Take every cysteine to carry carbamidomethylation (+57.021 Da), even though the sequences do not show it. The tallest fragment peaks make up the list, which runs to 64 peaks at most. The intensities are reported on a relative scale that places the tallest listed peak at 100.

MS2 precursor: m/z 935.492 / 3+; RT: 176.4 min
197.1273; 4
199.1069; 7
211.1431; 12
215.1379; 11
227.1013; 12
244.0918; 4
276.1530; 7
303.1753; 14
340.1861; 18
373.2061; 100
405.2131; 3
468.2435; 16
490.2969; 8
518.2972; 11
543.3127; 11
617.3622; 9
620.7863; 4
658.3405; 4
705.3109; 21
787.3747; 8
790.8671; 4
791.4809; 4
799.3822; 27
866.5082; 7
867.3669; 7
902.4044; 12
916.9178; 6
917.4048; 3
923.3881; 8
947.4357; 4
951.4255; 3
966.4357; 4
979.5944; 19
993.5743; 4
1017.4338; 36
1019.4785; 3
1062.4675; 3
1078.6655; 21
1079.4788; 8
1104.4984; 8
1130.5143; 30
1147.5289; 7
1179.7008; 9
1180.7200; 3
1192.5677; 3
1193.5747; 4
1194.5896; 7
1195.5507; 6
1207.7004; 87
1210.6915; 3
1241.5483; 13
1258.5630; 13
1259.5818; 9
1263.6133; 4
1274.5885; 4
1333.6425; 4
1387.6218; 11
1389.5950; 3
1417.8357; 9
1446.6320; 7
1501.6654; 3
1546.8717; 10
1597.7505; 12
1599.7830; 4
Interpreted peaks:
- 197.1273: b2-H2O
- 199.1069: internal TP
- 211.1431: internal PL
- 215.1379: b2
- 227.1013: internal EP
- 276.1530: y2
- 340.1861: internal EPL
- 373.2061: y3
- 468.2435: internal PLEQ
- 490.2969: b9(2+)
- 543.3127: y5
- 620.7863: y11-H2O(2+)
- 658.3405: y6
- 787.3747: y7
- 790.8671: y14-NH3(2+)
- 799.3822: y14(2+)
- 866.5082: b8
- 902.4044: y8
- 979.5944: b9
- 1017.4338: y9
- 1078.6655: b10
- 1130.5143: y10
- 1179.7008: a11
- 1207.7004: b11
- 1241.5483: y11-NH3
- 1258.5630: y11
- 1387.6218: y12
- 1417.8357: b13
- 1546.8717: b14
- 1597.7505: y14
Proposed peptides:
1. LTTTPRPVIVEPLEQLDDEDGLPEK, very high, 99%
Modifications: none
Chemical formula: C123H202N30O44
Source protein: Splicing factor, proline- and glutamine-rich (SFPQ, P23246)
Location: 438-462
Protein's organism: Homo sapiens
Measured neutral mass: 2803.454 Da
Order not fixed by the main ion series: L1-T2, T3-V8, P12-L13, G21-L22, E24-K25

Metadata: Sample species: Homo sapiens. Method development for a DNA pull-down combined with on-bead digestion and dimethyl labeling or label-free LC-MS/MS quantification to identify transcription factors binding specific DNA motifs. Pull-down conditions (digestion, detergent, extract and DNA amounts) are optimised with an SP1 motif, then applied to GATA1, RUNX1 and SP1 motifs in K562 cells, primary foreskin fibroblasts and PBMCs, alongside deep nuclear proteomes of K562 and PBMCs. Ions fragmented via HCD.